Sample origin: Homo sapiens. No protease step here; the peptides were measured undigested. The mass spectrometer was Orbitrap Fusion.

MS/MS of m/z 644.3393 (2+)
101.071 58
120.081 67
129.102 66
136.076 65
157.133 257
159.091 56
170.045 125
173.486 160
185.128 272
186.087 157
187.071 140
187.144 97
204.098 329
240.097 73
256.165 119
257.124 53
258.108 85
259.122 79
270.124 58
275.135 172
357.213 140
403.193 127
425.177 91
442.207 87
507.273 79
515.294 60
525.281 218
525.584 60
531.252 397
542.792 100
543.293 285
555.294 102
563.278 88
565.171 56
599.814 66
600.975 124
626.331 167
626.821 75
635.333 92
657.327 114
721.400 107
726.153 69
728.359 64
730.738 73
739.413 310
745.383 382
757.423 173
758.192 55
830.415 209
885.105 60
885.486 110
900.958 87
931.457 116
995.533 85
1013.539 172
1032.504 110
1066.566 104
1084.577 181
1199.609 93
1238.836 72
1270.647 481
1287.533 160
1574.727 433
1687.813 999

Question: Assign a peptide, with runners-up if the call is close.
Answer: ALATWTIQGAANA
Posterior probability: 99%

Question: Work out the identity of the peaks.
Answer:
- 531.252: y6
- 745.383: y8
- 204.098: y2
- 739.413: b7-H2O
- 543.293: b5
- 185.128: b2
- 157.133: a2
- 525.281: b5-H2O
- 1084.577: b11
- 757.423: b7
- 275.135: y3
- 1013.539: b10
- 626.331: b6-H2O
- 186.087: y2-H2O
- 187.071: y2-NH3
- 357.213: b4
- 403.193: y5
- 256.165: b3
- 931.457: y9
- 885.486: b8
- 1032.504: y10
- 1066.566: b11-H2O
- 1199.609: y12-NH3
- 635.333: prec-H2O++
- 995.533: b10-H2O
- 258.108: y3-NH3
- 728.359: y8-NH3
- 515.294: a5
- 101.071: Imm-Q
- 159.091: Imm-W
- 257.124: y3-H2O

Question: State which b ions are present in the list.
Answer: b2, b3, b4, b5, b7, b8, b10 and b11.

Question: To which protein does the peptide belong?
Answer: Transferrin receptor protein 1 (TFRC, P02786), residues 736 to 748.

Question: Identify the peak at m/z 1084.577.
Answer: The signal at m/z 1084.577 is annotated b11: the first 11 residues (ALATWTIQGAA), charge 1+.